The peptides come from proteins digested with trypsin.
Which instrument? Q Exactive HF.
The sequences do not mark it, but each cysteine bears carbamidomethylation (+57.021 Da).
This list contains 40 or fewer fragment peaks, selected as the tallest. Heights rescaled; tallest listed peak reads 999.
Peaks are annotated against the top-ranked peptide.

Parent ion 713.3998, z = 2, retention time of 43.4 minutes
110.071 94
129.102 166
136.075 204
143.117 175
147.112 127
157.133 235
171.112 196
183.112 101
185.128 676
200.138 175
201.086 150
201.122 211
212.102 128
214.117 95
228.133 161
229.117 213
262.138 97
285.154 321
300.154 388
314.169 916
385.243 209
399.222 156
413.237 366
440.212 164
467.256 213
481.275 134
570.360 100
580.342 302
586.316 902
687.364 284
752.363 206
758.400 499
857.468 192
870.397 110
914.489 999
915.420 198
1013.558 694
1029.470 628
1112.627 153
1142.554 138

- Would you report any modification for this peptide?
  None to report.

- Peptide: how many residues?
  Number of residues: 14.

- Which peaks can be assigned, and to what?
  147.112 y1 +K | 262.138 y2 +D | 586.316 y5 +PNI | 687.364 y6 +T | 758.400 y7 +A | 857.468 y8 +V | 914.489 y9 +G | 1013.558 y10 +V | 1112.627 y11 +V | 185.128 b2 +IA | 314.169 b3 +E | 413.237 b4 +V | 129.102 y1-18 | 157.133 a2 | 385.243 a4 | 143.117 internal VA-28 | 171.112 internal VA | 200.138 internal NI-28 | 201.086 internal AE | 201.122 internal EV-28 | 212.102 internal PN | 228.133 internal NI | 229.117 internal EV | 300.154 internal AEV | 399.222 internal AEVV | 440.212 internal PNID

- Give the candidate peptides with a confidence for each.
  1. IAEVVGVATPNIDK | confident, 99%

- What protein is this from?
  Tauropine dehydrogenase-like (LOC116298753, A0A6P8I762, Actinia tenebrosa), residues 348 to 361 (shared; other genes: 2).

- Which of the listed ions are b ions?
  b2, b3 and b4.

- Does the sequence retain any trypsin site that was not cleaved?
  No missed sites.

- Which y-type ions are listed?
  y1, y2, y5, y6, y7, y8, y9, y10 and y11.